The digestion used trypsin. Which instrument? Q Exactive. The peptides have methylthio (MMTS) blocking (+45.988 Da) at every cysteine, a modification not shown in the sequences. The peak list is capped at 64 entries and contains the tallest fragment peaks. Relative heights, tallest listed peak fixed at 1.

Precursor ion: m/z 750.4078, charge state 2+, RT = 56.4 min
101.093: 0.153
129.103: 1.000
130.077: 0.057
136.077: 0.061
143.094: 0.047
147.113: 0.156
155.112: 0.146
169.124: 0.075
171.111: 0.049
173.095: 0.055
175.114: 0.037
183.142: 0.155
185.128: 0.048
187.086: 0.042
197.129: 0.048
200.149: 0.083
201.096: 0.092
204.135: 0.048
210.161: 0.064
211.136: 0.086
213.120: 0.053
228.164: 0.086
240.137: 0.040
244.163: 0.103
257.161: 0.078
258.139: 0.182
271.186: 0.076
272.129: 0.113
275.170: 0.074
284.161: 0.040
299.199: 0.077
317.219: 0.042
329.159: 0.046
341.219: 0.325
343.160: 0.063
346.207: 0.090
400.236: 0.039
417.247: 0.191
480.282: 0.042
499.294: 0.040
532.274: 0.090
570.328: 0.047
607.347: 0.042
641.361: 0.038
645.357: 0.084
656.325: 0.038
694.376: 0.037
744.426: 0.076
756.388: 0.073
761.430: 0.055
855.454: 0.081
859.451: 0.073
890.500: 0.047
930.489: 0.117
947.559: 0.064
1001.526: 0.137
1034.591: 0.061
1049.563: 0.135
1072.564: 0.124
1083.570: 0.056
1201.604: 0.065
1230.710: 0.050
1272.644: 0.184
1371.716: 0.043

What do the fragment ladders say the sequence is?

Given a precursor m/z of 750.4078 and a charge of 2+, the neutral mass equals 1498.801 Da.

Series: y; read from: C-terminus; start: water plus a proton (19.018):
y1 147.113: +128.095 = K
y2 275.170: +128.057 = Q
y3 346.207: +71.037 = A
y4 417.247: +71.040 = A
y5 532.274: +115.027 = D
y6 645.357: +113.083 = L/I
y7 744.426: +99.069 = V
y8 859.451: +115.025 = D
y9 930.489: +71.038 = A
y10 1001.526: +71.037 = A
y11 1072.564: +71.038 = A
y12 1201.604: +129.040 = E
y13 1272.644: +71.040 = A
y14 1371.716: +99.072 = V
Beyond the last y ion, up to the whole peptide (MH+): 128.09 = K

b series from the N-terminal end, starting value H+ (1.007):
b ion 570.328: +569.321 = an open gap
b ion 641.361: +71.033 = A
b ion 756.388: +115.027 = D
b ion 855.454: +99.066 = V
b ion 1083.570: +228.116 = a gap (could be D + L/I, or E + V, in either order)

Matched peptide: KVAEAAADVLDAAQK. Calculated mass: 1498.799 Da. The ladders do not distinguish L from I.

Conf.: secure, 99%
Annotated peaks: 129.10 is y1-H2O+; 417.25 is y4+; 1272.64 is y13+; 147.11 is y1+; 1001.53 is y10+; 1072.56 is y11+; 930.49 is y9+; 346.21 is y3+; 532.27 is y5+; 645.36 is y6+; 855.45 is b9+; 257.16 is y2-H2O+; 744.43 is y7+; 275.17 is y2+; 756.39 is b8+; 859.45 is y8+; 1201.60 is y12+; 210.16 is b2-H2O+; 343.16 is internal AEAA; 1083.57 is b11+; 570.33 is b6+; 1371.72 is y14+; 641.36 is b7+